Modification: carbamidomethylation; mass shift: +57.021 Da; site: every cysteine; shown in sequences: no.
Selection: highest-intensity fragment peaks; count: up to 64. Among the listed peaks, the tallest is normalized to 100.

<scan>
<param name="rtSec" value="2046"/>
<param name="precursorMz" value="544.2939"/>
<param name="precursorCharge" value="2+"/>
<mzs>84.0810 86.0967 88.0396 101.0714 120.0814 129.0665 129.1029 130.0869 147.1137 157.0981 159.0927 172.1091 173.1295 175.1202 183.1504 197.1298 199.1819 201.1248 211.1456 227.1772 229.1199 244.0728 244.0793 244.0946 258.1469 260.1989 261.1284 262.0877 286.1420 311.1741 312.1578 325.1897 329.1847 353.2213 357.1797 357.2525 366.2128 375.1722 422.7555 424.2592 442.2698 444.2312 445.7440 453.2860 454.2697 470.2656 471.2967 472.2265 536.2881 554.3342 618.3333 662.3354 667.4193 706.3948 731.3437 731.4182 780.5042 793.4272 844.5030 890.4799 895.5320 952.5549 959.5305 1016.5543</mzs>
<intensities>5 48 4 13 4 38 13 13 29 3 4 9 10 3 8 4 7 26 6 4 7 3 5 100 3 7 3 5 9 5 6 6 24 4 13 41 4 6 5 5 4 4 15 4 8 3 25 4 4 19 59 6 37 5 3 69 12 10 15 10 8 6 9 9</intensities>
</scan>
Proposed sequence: AGDLLM(+15.99)NPIK
Confidence: 99%
Formula: C47H82N12O15S
Error: -1.0 ppm
Matched intensity: 86%
Neutral mass: 1086.573 Da
Order not shown by the fragments: none
Peak annotations: 147.1137 (y1 +K) | 260.1989 (y2 +I) | 357.2525 (y3 +P) | 471.2967 (y4 +N) | 618.3333 (y5 +M(+15.99)) | 731.4182 (y6 +L) | 366.2128 (y6 2+) | 844.5030 (y7 +L) | 422.7555 (y7 2+) | 959.5305 (y8 +D) | 1016.5543 (y9 +G) | 129.0665 (b2 +AG) | 244.0946 (b3 +D) | 357.1797 (b4 +L) | 470.2656 (b5 +L) | 731.3437 (b7 +M(+15.99)N) | 129.1029 (y1-H2O) | 130.0869 (y1-NH3) | 453.2860 (y4-H2O) | 454.2697 (y4-NH3) | 554.3342 (y5-CH4SO) | 667.4193 (y6-CH4SO) | 780.5042 (y7-CH4SO) | 895.5320 (y8-CH4SO) | 952.5549 (y9-CH4SO) | 101.0714 (a2) | 329.1847 (a4) | 442.2698 (a5) | 183.1504 (internal-PI-CO) | 199.1819 (internal-LL-CO) | 201.1248 (internal-DL-CO) | 211.1456 (internal-PI) | 227.1772 (internal-LL) | 229.1199 (internal-DL) | 261.1284 (internal-LM(+15.99)) | 262.0877 (internal-M(+15.99)N) | 286.1420 (internal-GDL) | 325.1897 (internal-NPI) | 375.1722 (internal-LM(+15.99)N) | 472.2265 (internal-LM(+15.99)NP) | 84.0810 (immonium K-NH3) | 86.0967 (immonium L/I) | 88.0396 (immonium D)

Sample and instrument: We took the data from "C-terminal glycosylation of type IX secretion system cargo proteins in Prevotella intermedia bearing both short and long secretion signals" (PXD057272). The sample was taken from Prevotella intermedia ATCC 25611 = DSM 20706. Proteins were cut into peptides with trypsin. The instrument used was Orbitrap Fusion Lumos.